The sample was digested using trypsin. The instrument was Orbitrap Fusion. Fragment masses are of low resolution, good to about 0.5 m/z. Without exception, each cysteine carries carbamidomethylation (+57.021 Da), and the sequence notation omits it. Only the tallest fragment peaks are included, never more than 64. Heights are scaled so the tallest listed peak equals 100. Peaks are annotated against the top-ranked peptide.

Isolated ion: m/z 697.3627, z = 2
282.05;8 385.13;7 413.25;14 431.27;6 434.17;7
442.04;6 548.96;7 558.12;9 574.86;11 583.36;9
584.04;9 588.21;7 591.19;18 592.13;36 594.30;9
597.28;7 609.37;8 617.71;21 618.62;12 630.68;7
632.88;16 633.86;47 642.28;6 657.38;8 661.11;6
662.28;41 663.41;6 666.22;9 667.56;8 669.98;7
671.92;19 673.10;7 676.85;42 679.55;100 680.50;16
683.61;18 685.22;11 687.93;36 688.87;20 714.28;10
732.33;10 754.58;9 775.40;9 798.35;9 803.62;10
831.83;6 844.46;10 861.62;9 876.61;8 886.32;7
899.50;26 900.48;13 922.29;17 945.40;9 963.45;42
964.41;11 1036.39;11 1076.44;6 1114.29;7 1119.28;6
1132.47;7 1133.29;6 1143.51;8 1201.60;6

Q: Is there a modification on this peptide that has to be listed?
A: None to report.

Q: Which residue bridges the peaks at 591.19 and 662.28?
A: Peak-to-peak difference 71.09; matches alanine (A), residue mass 71.04.

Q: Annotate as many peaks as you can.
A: [(591.19, "y5"), (662.28, "y6"), (775.40, "y7"), (876.61, "y8"), (963.45, "y9"), (1076.44, "y10"), (431.27, "b4"), (732.33, "b7"), (1132.47, "b11"), (945.40, "y9-H2O"), (413.25, "b4-H2O"), (714.28, "b7-H2O"), (886.32, "b9-H2O"), (1201.60, "b12-H2O"), (687.93, "precursor-H2O^2"), (663.41, "y6 isotope"), (964.41, "y9 isotope"), (1133.29, "b11 isotope")]

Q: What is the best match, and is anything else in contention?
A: DTTISTLATEVSR
Conf.: 99%
Competing matches: -

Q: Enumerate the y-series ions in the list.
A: y5, y6, y7, y8, y9 and y10.